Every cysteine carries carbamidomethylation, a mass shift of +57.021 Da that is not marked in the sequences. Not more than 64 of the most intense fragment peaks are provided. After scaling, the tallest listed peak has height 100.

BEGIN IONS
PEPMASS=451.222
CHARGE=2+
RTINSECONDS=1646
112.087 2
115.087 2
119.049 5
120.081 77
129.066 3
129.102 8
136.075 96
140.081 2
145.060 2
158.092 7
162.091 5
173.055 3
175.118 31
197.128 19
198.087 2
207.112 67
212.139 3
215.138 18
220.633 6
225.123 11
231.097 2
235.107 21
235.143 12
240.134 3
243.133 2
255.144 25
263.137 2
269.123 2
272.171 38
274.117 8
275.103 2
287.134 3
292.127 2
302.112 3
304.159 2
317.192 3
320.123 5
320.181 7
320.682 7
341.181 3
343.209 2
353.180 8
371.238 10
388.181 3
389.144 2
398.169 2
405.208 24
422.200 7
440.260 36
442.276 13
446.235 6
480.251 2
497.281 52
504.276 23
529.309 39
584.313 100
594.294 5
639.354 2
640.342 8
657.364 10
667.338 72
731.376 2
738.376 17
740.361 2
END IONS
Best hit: YAYVTER (secure)
Modified residues: none
Molecular formula: C41H60N10O13
Share of listed intensity explained: 38%
Bonds covered: 6 of 6
Measured neutral mass: 900.429 Da
Identified fragments: 112.087 R-NH3 immonium, 136.075 Y immonium, 158.092 y_1-NH3, 175.118 y_1, 207.112 a_2, 235.107 b_2, 287.134 y_2-NH3, 304.159 y_2, 388.181 y_3-NH3, 398.169 b_3, 405.208 y_3, 504.276 y_4, 667.338 y_5, 738.376 y_6

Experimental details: Species of origin: Homo sapiens. MS2 fragmentation method: HCD.